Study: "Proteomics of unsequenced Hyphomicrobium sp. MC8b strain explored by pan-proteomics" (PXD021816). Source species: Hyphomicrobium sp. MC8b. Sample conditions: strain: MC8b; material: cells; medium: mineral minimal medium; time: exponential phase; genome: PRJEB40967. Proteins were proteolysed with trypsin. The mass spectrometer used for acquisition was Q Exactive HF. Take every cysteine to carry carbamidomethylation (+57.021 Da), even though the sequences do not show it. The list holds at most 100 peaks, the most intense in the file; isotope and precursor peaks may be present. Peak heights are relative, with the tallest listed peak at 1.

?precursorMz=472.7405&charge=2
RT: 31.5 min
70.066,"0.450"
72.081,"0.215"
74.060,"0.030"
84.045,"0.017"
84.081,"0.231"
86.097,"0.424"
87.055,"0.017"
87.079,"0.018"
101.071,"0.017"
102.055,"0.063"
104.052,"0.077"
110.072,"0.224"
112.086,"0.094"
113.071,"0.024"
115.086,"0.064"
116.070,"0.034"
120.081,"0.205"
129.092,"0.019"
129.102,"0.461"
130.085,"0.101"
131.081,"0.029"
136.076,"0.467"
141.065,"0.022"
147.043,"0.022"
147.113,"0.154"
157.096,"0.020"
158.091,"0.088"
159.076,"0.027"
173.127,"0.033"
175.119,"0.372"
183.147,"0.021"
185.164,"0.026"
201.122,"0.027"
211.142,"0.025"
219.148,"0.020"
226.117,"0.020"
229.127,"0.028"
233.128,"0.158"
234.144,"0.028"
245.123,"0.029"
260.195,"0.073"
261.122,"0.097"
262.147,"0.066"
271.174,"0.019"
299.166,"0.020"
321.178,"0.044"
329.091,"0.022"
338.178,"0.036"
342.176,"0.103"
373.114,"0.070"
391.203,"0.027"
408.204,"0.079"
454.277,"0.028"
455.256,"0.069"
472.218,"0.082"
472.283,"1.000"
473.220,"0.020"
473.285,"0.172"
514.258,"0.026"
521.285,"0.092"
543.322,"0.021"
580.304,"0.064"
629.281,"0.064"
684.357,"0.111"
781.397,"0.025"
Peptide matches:
* YPYLSSSK (99%)
Mods: none
Calculated monoisotopic mass: 943.4651 Da
Share of listed intensity explained: 44%
Bonds covered: 7 of 7
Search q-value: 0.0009
Order taken from the database: none
Fragment annotation: 70.066 imm(P), 84.081 imm(K-NH3), 86.097 imm(L/I), 129.102 y1-H2O, 130.085 y1-NH3, 136.076 imm(Y), 147.113 y1, 173.127 internal LS-CO, 201.122 internal LS, 233.128 a2, 234.144 y2, 261.122 b2, 321.178 y3, 391.203 y7^2+, 408.204 y4, 521.285 y5, 684.357 y6, 781.397 y7